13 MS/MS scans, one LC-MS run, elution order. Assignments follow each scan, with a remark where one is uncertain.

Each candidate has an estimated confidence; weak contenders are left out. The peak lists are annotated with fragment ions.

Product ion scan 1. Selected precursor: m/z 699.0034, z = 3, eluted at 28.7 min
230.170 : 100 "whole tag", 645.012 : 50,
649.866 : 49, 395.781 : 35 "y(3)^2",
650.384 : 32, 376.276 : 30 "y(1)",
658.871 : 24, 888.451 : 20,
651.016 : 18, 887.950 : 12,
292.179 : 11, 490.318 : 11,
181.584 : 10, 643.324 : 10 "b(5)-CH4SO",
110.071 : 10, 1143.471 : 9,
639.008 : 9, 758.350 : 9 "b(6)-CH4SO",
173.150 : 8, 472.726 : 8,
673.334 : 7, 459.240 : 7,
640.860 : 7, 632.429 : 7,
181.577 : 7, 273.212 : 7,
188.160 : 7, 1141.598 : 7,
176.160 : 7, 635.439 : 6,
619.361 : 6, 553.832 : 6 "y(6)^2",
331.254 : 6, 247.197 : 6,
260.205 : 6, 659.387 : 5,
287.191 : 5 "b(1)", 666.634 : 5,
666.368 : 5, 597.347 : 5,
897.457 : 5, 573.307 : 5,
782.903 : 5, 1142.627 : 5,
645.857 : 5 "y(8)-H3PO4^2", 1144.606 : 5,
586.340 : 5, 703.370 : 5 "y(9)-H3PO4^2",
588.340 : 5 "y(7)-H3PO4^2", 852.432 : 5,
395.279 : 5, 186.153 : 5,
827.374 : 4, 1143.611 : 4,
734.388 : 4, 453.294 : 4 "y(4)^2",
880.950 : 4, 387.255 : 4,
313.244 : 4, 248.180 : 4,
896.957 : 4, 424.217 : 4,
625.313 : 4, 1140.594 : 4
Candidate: (tmt)-GM(ox)ASDDS(ph)SNDGK(tmt)K(tmt) 0.80 or (tmt)-GM(ox)ASDDSS(ph)NDGK(tmt)K(tmt) 0.05

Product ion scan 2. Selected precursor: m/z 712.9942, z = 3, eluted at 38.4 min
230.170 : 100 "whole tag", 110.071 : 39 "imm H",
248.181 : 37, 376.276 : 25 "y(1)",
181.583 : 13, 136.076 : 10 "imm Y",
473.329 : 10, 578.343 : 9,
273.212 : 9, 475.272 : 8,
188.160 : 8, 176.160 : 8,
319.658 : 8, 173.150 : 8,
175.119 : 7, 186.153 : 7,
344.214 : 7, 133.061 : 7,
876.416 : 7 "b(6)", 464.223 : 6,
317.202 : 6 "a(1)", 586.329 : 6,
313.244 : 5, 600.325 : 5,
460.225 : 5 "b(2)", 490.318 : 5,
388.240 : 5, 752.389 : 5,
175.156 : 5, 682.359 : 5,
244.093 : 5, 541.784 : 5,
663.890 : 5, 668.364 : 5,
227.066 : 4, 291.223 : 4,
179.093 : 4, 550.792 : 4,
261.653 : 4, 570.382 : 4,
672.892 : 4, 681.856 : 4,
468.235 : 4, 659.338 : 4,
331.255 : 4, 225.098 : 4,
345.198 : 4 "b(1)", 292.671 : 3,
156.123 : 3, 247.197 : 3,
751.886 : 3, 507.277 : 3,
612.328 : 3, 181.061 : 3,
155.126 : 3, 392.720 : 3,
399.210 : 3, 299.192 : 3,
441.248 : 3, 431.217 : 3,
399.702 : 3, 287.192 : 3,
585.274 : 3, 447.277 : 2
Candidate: (tmt)-DDTSLDHM(ox)S(ph)DRYK(tmt) 0.55 or (tmt)-DDTSLDHM(ox)SDRY(ph)K(tmt) 0.30

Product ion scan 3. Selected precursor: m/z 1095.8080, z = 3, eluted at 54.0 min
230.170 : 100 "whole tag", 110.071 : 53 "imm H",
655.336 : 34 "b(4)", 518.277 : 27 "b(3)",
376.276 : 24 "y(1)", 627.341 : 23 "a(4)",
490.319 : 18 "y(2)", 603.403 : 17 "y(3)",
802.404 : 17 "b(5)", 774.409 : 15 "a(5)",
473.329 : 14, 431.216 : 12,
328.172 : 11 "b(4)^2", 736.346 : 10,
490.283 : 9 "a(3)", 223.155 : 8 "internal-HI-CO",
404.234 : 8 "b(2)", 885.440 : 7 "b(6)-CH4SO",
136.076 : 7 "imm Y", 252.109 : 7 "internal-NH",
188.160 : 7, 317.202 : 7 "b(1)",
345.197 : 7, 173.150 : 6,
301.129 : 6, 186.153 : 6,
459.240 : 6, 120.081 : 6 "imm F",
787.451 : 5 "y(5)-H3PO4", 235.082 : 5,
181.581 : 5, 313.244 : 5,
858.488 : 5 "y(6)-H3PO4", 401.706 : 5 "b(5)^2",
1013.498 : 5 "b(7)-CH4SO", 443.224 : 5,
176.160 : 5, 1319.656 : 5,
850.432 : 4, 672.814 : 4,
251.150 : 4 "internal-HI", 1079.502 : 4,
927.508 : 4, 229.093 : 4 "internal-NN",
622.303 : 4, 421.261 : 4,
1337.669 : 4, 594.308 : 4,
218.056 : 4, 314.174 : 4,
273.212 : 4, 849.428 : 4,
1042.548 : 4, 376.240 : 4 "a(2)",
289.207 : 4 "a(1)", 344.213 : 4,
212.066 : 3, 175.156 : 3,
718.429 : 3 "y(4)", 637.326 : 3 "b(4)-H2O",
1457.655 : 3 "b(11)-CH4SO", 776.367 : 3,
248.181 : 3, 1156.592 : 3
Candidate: (tmt)-SSNHFM(ox)QSNENHIYNNS(ph)AS(ph)DINK(tmt) 0.45 or (tmt)-SSNHFM(ox)QSNENHIY(ph)NNSAS(ph)DINK(tmt) 0.35 or (tmt)-SSNHFM(ox)QS(ph)NENHIYNNSAS(ph)DINK(tmt) 0.20

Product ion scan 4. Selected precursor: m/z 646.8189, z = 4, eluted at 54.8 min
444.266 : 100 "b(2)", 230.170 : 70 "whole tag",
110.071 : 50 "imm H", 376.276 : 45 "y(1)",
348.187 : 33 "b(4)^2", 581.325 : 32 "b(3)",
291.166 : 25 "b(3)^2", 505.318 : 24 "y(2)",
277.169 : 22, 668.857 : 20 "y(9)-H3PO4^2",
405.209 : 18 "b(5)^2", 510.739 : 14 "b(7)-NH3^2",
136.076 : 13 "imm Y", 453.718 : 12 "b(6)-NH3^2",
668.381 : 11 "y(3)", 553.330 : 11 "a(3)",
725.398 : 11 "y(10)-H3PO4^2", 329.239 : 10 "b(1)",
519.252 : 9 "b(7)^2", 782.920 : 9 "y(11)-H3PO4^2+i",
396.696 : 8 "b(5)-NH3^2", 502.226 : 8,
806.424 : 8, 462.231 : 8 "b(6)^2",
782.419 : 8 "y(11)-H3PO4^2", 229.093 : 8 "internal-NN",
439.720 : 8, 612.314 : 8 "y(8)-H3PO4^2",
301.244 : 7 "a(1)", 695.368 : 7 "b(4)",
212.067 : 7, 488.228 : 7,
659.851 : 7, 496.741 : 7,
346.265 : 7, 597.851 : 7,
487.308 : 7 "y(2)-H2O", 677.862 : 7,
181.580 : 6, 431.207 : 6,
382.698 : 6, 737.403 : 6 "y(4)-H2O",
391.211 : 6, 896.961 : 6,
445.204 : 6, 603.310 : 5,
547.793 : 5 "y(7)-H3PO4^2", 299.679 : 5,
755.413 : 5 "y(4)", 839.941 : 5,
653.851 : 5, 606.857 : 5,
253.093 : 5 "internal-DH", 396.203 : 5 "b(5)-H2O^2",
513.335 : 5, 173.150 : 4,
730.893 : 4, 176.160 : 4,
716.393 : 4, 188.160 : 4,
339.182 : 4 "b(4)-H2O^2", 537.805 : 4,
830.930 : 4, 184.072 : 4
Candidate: (tmt)-VDHNNNNLLERNS(ph)SYEK(tmt) 0.75 or (tmt)-VDHNNNNLLERNSS(ph)YEK(tmt) 0.25

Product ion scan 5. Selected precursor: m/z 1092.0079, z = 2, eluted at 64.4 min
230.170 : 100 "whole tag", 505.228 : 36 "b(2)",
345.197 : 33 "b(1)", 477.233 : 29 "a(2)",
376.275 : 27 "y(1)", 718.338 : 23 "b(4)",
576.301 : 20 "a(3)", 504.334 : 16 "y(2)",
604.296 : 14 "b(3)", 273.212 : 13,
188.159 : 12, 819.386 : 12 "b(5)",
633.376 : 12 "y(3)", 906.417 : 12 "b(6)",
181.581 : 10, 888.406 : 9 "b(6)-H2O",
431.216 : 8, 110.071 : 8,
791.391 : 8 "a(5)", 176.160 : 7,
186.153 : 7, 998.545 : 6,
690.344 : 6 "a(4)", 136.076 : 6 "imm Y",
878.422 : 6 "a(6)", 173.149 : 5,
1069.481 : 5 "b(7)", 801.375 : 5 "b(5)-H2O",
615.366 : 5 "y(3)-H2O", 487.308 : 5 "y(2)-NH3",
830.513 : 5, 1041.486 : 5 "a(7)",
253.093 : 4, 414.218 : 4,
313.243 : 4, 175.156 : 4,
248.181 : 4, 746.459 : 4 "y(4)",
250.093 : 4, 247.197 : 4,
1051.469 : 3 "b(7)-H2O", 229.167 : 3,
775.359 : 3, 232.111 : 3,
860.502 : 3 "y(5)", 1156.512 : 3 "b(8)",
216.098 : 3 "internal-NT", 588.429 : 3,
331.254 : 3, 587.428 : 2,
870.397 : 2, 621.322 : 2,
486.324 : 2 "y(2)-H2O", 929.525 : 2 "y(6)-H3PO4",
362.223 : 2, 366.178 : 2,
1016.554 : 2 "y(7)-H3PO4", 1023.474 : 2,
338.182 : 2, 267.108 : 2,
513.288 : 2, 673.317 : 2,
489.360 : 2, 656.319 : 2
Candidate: (tmt)-DC(cam)VNTSYSS(ph)NIEQK(tmt) 0.95
Modified residues: a TMT 6/10/11-plex tag on the N-terminus, carbamidomethylation on C2, phosphorylation on S9 and a TMT 6/10/11-plex tag on K14
Intensity explained: 74%
Bonds covered: 13 of 13

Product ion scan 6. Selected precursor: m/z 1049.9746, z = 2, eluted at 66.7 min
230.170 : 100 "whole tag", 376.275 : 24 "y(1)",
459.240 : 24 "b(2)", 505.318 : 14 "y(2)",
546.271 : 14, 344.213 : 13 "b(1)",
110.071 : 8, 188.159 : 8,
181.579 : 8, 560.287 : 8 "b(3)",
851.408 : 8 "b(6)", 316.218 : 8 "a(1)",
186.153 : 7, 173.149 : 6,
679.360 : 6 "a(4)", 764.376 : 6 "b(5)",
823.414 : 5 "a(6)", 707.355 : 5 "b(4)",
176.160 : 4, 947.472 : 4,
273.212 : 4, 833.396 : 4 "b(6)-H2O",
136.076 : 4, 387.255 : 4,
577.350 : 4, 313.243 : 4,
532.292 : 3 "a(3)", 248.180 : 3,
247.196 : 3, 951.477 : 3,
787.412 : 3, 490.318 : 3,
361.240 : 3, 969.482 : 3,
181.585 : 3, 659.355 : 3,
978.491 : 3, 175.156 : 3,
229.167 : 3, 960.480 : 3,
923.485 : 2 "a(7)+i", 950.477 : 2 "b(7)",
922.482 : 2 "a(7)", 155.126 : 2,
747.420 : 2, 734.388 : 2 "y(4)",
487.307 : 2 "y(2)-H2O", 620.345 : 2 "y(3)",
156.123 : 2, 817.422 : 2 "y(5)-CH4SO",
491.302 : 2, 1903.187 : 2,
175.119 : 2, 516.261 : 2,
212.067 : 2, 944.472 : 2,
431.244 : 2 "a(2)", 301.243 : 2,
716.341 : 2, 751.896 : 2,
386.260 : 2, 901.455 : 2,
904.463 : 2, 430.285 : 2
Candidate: (tmt)-NDTFGSVT(ph)SM(ox)NDEK(tmt) 0.55 or (tmt)-NDTFGSVTS(ph)M(ox)NDEK(tmt) 0.45

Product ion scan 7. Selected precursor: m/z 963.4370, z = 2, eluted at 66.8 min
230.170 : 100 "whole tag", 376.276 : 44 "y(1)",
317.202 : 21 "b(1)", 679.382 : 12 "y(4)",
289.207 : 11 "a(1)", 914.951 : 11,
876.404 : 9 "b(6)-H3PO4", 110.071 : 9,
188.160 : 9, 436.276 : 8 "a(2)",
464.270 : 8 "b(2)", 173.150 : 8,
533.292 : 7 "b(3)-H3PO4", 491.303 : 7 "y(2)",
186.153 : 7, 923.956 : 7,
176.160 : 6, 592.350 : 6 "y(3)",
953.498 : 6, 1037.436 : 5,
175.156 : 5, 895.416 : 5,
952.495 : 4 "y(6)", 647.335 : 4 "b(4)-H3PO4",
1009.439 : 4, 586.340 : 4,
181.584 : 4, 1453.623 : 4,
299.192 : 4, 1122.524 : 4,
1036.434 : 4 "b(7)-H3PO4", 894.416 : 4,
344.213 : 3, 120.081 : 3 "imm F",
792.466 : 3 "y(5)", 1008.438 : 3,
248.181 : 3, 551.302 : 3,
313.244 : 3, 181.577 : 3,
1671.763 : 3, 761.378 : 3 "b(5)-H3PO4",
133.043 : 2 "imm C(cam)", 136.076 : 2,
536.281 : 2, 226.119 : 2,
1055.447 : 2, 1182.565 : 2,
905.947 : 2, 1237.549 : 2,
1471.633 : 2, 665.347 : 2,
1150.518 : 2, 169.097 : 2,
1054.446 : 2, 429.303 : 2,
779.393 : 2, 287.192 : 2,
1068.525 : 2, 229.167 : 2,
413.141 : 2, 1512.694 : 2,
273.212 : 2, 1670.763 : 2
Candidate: (tmt)-SFS(ph)NNDC(cam)ISTDK(tmt) 0.95
Modified residues: a TMT 6/10/11-plex tag on the N-terminus, phosphorylation on S3, carbamidomethylation on C7 and a TMT 6/10/11-plex tag on K12
Intensity explained: 61%
Bonds covered: 8 of 11

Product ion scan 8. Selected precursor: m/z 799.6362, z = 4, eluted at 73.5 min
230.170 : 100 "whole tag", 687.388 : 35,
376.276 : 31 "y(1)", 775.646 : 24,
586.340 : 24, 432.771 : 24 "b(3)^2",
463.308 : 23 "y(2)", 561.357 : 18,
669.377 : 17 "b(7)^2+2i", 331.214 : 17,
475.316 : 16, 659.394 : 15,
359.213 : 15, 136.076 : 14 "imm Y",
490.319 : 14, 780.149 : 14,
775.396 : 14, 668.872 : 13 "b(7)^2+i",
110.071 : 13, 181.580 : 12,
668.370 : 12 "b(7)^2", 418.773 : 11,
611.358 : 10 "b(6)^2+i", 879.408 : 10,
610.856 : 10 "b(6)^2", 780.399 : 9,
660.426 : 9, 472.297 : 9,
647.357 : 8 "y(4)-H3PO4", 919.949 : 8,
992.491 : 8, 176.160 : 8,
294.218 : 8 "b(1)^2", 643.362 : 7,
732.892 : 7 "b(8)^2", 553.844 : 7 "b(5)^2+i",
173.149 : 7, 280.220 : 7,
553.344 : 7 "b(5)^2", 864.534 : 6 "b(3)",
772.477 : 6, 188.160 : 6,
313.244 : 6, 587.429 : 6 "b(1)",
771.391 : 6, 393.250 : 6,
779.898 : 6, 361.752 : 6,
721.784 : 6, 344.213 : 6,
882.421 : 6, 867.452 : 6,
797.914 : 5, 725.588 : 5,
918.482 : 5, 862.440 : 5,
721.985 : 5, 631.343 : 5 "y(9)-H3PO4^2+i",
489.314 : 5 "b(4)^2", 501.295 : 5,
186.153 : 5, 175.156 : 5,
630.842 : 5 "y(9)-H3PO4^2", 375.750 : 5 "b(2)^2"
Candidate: (tmt)-K(tmt)YNIQDDEEEDNETIRS(ph)DSK(tmt) 0.85 or (tmt)-K(tmt)YNIQDDEEEDNET(ph)IRSDSK(tmt) 0.15
Modified residues: a TMT 6/10/11-plex tag on the N-terminus, a TMT 6/10/11-plex tag on K1, phosphorylation on S17 and a TMT 6/10/11-plex tag on K20
Intensity explained: 43%
Bonds covered: 10 of 19

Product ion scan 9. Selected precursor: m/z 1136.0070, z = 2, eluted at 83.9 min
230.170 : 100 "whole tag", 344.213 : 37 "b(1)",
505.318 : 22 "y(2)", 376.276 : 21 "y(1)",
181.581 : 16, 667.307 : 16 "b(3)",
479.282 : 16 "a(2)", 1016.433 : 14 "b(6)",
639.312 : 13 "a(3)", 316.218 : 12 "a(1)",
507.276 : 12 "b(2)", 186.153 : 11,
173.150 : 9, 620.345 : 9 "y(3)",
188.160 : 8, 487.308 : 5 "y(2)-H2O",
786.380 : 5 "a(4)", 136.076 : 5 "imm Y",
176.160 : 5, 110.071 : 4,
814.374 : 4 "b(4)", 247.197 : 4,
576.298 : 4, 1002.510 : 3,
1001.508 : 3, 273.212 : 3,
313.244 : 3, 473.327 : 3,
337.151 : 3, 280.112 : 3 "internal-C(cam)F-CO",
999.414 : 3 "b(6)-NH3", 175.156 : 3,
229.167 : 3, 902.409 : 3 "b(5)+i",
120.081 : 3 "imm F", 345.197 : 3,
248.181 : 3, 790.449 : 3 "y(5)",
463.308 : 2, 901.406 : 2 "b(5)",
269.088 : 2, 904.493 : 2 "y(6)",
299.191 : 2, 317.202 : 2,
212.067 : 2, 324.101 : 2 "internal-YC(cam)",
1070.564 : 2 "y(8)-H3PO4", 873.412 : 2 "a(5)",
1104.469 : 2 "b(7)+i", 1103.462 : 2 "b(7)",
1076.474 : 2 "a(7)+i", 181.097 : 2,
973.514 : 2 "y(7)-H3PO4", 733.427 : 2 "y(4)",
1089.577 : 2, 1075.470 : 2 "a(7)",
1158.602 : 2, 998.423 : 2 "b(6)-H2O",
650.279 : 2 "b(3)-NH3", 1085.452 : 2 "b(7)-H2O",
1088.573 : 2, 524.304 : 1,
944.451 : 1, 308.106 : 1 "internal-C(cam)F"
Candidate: (tmt)-NYC(cam)FSDSPS(ph)NGIDEK(tmt) 0.50 or (tmt)-NYC(cam)FSDS(ph)PSNGIDEK(tmt) 0.50

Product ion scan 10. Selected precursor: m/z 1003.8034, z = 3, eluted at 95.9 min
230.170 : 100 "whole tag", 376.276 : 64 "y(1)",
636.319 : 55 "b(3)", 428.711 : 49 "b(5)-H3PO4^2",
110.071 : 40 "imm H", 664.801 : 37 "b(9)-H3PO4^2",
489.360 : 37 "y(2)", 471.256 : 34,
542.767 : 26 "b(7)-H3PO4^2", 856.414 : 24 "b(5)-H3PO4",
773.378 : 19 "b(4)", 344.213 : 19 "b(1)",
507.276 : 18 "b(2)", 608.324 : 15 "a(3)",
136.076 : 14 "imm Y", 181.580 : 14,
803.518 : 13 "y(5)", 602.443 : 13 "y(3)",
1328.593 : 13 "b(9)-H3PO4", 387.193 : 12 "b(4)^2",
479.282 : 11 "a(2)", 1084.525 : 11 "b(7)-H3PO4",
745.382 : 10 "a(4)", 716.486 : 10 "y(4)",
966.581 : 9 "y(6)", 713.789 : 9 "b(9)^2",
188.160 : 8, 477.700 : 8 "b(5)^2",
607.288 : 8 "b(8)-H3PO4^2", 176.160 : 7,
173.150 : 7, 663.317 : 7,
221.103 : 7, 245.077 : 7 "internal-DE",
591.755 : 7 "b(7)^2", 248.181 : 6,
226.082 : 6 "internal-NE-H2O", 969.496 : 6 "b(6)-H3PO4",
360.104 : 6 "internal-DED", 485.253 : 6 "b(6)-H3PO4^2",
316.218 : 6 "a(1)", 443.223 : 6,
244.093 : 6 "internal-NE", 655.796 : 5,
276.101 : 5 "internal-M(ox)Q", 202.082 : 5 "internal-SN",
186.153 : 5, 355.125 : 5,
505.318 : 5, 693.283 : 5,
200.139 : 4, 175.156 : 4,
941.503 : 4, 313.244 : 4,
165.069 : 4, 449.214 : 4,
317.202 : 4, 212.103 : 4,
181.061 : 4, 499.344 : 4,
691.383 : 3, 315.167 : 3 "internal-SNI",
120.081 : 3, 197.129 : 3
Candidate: (tmt)-NYEHT(ph)IDEDVM(ox)QNEYSNIIK(tmt) 0.99
Modified residues: a TMT 6/10/11-plex tag on the N-terminus, phosphorylation on T5, oxidation on M11 and a TMT 6/10/11-plex tag on K20
Intensity explained: 81%
Bonds covered: 13 of 19

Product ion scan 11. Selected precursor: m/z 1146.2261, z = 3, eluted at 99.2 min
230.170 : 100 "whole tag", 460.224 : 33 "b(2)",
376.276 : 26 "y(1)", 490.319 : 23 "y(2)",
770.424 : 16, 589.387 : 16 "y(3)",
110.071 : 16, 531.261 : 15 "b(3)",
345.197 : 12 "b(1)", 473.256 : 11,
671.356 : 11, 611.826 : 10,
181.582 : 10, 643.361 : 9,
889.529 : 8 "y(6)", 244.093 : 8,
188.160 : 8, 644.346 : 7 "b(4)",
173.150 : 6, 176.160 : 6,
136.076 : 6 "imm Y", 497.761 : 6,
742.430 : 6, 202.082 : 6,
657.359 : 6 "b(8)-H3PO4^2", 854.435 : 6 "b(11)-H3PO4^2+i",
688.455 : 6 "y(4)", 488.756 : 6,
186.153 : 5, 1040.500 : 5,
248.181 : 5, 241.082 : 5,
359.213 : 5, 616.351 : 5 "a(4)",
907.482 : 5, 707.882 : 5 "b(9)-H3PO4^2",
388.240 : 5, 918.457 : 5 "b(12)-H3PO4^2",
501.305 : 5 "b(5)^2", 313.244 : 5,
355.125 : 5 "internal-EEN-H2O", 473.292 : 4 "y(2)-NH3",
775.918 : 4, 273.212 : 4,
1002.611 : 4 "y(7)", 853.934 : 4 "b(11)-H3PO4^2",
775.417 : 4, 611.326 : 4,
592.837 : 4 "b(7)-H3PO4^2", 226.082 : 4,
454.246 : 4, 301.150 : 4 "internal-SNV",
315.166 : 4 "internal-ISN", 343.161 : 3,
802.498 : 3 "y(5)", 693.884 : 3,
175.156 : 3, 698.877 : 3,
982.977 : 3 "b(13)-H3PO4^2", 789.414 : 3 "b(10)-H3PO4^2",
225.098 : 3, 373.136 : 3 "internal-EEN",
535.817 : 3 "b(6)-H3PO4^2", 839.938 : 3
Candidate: (tmt)-DDAIK(tmt)S(ph)NETYEEENEEISNVVNK(tmt) 0.99
Modified residues: a TMT 6/10/11-plex tag on the N-terminus, a TMT 6/10/11-plex tag on K5, phosphorylation on S6 and a TMT 6/10/11-plex tag on K23
Intensity explained: 60%
Bonds covered: 12 of 22

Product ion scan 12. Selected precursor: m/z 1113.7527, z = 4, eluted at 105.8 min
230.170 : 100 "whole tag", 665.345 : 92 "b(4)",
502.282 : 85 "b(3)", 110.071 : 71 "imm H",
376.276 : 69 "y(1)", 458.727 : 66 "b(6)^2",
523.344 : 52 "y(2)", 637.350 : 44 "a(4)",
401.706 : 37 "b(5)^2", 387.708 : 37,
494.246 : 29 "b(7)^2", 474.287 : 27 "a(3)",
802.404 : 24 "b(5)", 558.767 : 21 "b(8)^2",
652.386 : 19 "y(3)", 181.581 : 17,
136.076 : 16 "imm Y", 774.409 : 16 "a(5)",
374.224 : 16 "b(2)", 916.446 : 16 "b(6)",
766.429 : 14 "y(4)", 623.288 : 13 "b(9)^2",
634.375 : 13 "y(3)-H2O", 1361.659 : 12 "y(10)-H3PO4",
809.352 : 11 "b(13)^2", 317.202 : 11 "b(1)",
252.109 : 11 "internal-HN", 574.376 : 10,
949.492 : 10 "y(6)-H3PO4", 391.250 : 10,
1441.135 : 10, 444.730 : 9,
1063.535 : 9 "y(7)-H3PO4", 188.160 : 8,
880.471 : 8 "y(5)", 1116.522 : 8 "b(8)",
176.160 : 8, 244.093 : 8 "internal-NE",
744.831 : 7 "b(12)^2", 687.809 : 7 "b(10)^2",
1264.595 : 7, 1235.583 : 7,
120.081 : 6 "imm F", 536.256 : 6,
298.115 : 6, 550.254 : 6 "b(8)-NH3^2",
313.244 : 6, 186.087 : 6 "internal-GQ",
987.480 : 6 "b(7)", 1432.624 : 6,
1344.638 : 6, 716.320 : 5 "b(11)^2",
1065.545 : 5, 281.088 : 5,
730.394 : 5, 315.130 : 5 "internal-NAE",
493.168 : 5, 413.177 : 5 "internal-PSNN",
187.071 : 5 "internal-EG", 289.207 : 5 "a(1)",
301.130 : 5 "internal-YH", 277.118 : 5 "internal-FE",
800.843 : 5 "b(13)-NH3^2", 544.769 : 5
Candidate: (tmt)-SGQYHNAEEEGGEIFEISRNEC(cam)NIPSNNS(ph)NNEFK(tmt) 0.95
Modified residues: a TMT 6/10/11-plex tag on the N-terminus, carbamidomethylation on C22, phosphorylation on S29 and a TMT 6/10/11-plex tag on K34
Intensity explained: 85%
Bonds covered: 18 of 33

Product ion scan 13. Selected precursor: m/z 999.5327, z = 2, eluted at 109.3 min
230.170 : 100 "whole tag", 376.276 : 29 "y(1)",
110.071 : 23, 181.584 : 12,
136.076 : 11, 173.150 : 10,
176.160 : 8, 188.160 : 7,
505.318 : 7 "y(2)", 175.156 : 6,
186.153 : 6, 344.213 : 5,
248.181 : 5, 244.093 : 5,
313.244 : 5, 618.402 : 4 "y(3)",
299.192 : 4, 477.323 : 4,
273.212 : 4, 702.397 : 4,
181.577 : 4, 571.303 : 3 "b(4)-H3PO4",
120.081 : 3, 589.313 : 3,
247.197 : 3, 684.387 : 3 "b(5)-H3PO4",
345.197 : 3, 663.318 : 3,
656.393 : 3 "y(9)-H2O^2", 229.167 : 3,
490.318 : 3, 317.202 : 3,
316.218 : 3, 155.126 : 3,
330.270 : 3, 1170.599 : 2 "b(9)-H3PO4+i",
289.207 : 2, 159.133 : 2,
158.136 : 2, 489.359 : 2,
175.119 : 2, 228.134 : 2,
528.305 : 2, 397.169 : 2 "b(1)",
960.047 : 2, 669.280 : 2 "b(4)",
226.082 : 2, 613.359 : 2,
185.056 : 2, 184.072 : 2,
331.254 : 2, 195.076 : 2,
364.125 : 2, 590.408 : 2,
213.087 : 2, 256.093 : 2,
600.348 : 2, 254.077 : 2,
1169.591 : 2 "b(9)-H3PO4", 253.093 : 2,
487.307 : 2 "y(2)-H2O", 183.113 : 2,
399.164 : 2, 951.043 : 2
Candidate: (tmt)-S(ph)SANLINEEIIEK(tmt) 0.80 or (tmt)-SS(ph)ANLINEEIIEK(tmt) 0.20

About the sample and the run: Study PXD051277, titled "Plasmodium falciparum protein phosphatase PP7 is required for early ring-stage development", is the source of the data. Source organism: Plasmodium falciparum 3D7. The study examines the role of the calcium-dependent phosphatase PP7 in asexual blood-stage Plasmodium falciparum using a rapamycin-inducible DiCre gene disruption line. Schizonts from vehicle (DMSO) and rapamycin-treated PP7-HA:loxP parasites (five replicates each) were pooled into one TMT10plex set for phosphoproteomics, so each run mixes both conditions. Sample conditions: strain: 3D7 DiCre PP7-HA:loxP; material: schizonts (saponin-lysed parasite pellet); medium: RPMI 1640 with Albumax II in human erythrocytes; extract: SMOAC phosphopeptide enrichment, basic reversed-phase fractionation; tmt channels: vehicle (DMSO) vs rapamycin-induced PP7 disruption, 5 each; fraction: fraction 4. The proteins were cleaved with trypsin. Instrument: Orbitrap Eclipse (fragmentation by HCD).